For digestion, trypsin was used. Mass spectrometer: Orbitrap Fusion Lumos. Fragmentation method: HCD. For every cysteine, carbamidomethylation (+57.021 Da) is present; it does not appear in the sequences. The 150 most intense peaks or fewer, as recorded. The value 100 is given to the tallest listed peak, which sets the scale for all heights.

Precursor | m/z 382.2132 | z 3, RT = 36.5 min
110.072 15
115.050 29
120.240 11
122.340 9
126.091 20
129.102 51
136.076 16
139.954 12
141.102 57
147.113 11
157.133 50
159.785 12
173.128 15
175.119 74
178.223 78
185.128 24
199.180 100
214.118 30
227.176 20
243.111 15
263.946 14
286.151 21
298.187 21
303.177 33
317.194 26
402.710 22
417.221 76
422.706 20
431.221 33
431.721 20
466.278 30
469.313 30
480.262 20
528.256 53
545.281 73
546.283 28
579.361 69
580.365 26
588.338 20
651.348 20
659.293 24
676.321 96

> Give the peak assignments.
y1 175.119
a2 199.180
b2 227.176
int(QN) 243.111
y2-NH3 286.151
y2 303.177
y3 417.221
b3 469.313
y4-NH3 528.256
y4 545.281
y4 isotope 546.283
y5-NH3 659.293
y5 676.321

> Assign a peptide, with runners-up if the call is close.
LLK[+114.0429]MQNQR [0.99]

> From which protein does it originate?
Ferritin light chain (FTL, P02792), residues 66 to 73.

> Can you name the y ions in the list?
y1, y2, y3, y4 and y5.

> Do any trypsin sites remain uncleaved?
No, none.

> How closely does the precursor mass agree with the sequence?
Calc. m/z 382.2134, error -0.4 ppm.